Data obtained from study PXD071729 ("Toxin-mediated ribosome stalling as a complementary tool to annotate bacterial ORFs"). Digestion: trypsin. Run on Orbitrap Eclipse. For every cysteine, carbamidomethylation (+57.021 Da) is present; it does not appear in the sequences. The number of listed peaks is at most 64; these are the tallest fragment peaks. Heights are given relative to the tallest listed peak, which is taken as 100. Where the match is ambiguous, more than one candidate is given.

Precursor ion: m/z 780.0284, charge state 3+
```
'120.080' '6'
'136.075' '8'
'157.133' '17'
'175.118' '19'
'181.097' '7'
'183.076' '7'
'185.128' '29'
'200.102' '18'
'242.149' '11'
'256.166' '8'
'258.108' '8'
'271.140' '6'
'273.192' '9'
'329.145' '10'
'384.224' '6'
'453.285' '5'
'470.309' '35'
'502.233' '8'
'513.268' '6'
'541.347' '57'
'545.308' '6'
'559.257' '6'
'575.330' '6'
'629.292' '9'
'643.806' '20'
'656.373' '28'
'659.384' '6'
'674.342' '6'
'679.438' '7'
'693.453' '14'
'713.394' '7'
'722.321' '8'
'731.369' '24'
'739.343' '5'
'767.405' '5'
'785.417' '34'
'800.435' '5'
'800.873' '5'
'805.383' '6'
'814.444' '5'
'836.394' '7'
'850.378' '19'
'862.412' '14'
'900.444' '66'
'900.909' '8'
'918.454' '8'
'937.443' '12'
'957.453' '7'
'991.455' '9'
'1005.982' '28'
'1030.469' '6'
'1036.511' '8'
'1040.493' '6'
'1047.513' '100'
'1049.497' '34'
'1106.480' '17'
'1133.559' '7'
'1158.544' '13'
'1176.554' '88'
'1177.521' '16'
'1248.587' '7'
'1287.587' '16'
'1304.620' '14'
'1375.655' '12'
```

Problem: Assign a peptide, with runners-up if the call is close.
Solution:
#1 M[+15.9949]PSAVGYQPTLADEMGELQER, very strong

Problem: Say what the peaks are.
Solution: 175.118 y1, 545.308 y4, 674.342 y5, 731.369 y6, 862.412 y7, 991.455 y8, 1106.480 y9, 1177.521 y10, 502.233 b5, 559.257 b6, 722.321 b7, 850.378 b8, 181.097 b2-CH4SO, 1030.469 b10-H2O, 136.075 Y immonium
Likely interfering peptide: LQSPLAEGSHADGSAIDDTWLR [z=3] - 242.149 b2, 575.330 y4, 805.383 y6, 1133.559 y10, 1248.587 y11